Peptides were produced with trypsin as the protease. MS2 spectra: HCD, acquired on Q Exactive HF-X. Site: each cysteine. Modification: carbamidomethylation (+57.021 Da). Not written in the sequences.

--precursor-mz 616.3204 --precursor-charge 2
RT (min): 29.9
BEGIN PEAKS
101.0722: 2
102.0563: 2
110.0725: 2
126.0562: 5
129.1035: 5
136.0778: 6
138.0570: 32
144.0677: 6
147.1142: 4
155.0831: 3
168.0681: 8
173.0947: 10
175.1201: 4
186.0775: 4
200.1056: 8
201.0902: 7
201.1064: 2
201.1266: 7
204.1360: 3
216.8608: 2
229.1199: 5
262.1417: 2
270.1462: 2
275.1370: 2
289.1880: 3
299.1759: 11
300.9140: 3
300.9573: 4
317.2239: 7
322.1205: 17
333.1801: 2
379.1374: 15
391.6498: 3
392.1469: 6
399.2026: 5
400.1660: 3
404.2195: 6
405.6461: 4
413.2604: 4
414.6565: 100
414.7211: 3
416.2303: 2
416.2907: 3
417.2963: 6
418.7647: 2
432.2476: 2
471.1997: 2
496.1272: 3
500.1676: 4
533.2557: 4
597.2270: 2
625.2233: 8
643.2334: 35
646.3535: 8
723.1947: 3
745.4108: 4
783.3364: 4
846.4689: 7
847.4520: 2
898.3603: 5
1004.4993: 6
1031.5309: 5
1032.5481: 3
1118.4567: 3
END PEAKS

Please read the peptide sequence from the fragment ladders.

Precursor at m/z 616.3204 and 2+, hence neutral mass 1230.626 Da.

y series read C-terminus first; origin at water plus a proton (19.018):
y1 147.1142: +128.0964 = K
y3 289.1880: +142.0738 = maybe A + A
y4 404.2195: +115.0315 = maybe D
y5 533.2557: +129.0362 = E
y6 646.3535: +113.0978 = L/I
y7 745.4108: +99.0573 = V
y8 846.4689: +101.0581 = T
y10 1031.5309: +185.0620 = possibly A + N, or G + Q (order not shown)
Between the last y ion and the whole peptide (MH+): 200.10 = possibly L/I + S, or T + V (order not shown)

The steps fix <200.10><185.0620>TVLE<115.0315><142.0738>K, where a mass stands for residues that they leave open. Mass does not tell L from I, so L stands for either.

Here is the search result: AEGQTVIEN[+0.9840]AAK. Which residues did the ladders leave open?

AE weighs 200.080, for the gap of 200.10.
GQ weighs 185.080, for the gap of 185.0620.
N[+0.9840] weighs 115.027, for the gap of 115.0315.
AA weighs 142.074, for the gap of 142.0738.
The whole peptide comes to 1230.609 Da, against 1230.626 measured.

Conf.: 0.98
Peak identities:
a2 173.0947
y6 646.3535
b2 201.0902
y2-NH3 201.1266
y8 846.4689
y4 404.2195
y10 1031.5309
y1-H2O 129.1035
y7 745.4108
y1 147.1142
y5 533.2557
y3 289.1880
y8-H2O^2 414.7211
Q immonium 101.0722
E immonium 102.0563